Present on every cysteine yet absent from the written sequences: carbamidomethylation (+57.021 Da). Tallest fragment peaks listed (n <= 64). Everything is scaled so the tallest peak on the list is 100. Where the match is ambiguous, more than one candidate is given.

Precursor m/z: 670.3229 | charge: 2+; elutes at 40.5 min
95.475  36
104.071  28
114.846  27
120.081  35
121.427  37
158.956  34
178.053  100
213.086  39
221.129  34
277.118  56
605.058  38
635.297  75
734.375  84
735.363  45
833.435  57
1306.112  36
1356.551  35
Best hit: ETFEVVSADGTGK (0.90)
Modified residues: none
Elemental formula: C57H90N14O23
Calculated monoisotopic mass: 1338.6303 Da
Error: +0.7 ppm
Bond coverage: 3 of 12
Protein: VCBS domain-containing protein (O9570_22700, A0A9X3R7F6)
Precursor neutral mass: 1338.631 Da
Fragment annotation: 734.38 y8; 635.30 y7; 833.44 y9; 213.09 b2-H2O; 120.08 F immonium

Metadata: Organisms in this study: Pseudomonas aeruginosa and Achromobacter xylosoxidans. Proteolytic enzyme: trypsin. The data come from Q Exactive HF.